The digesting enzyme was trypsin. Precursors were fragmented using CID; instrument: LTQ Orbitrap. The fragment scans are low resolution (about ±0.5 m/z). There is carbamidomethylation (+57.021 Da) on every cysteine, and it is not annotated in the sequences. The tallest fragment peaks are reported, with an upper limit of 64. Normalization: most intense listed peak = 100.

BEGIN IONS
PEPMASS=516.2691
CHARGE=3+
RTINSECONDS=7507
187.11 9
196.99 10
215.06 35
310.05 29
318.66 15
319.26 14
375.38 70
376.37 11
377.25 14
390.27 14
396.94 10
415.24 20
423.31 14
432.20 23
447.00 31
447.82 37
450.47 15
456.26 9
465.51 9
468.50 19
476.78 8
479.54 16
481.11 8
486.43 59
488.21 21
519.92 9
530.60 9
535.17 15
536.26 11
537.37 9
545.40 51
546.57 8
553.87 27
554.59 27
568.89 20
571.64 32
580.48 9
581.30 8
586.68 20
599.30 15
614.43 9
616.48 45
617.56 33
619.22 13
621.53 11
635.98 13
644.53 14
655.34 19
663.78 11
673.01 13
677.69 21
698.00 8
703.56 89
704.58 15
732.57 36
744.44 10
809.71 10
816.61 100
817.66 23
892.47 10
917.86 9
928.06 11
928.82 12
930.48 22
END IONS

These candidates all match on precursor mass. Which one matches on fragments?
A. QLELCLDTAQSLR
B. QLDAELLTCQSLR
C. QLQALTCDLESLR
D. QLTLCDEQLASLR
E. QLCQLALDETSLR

C

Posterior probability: 99%
Annotation: 375.38 (y3), 732.57 (y6), 892.47 (y7), 447.00 (y7++), 553.87 (y9++), 930.48 (b8), 423.31 (b4-H2O), 376.37 (y3 iso1)